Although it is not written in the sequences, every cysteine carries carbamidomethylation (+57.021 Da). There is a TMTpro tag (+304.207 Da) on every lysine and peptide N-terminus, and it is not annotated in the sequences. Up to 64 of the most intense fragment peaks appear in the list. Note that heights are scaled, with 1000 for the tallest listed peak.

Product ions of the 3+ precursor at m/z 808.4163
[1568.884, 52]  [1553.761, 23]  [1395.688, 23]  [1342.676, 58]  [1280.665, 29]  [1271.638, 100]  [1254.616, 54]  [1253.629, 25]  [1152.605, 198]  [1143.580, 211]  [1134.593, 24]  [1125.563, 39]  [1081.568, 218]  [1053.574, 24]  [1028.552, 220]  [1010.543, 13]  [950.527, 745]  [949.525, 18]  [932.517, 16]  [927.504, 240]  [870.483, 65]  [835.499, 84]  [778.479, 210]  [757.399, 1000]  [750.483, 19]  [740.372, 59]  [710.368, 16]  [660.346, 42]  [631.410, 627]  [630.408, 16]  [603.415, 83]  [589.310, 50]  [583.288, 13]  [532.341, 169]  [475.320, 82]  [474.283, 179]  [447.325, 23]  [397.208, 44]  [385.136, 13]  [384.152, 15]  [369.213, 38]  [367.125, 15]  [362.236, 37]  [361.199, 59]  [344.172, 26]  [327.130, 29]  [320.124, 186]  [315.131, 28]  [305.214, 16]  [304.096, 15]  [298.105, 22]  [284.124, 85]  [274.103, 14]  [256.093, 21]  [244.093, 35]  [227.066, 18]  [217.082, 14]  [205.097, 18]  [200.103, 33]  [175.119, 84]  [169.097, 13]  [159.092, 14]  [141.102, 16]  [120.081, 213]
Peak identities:
y1 +R	175.119
y2 +W	361.199
y3 +I	474.283
y4 +D	589.310
y5 +A	660.346
y6 +P	757.399
y7 +I	870.483
y8 +G	927.504
y9 +T	1028.552
y10 +D	1143.580
y11 +Q	1271.638
y12 +A	1342.676
b1 +G	362.236
b2 +I	475.320
b3 +G	532.341
b4 +V	631.410
b5 +F	778.479
b6 +G	835.499
b7 +D	950.527
b8 +M	1081.568
b9 +A	1152.605
b10 +Q	1280.665
b11 +D	1395.688
b13 +TG	1553.761
y2-NH3	344.172
y6-NH3	740.372
y9-H2O	1010.543
y10-H2O	1125.563
y11-H2O	1253.629
y11-NH3	1254.616
b7-H2O	932.517
b9-H2O	1134.593
a2	447.325
a4	603.415
a5	750.483
a8	1053.574
internal PA-CO	141.102
internal PA	169.097
internal AQ	200.103
internal FG	205.097
internal DT	217.082
internal QD	244.093
internal DTG-H2O	256.093
internal DTG	274.103
internal PAD	284.124
internal GDM	304.096
internal AQD	315.131
internal FGD	320.124
internal TGIP	369.213
internal IPAD	397.208
internal PADIW	583.288
imm. F	120.081
imm. W	159.092
tag ion	305.214
Sequence: GIGVFGDMAQDTGIPADIWR (99%)
Elemental formula: C102[13C]7H168N26[15N]2O32S
Precursor error: -0.2 ppm
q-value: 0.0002
Taxon: Rattus norvegicus
Observed mass: 2422.227 Da
Order taken from the database: none

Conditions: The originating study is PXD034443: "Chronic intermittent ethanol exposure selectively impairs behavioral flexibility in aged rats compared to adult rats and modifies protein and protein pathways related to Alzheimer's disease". The sample was obtained from Rattus norvegicus. The digest was prepared with trypsin. What were the spectra measured on? Q Exactive HF.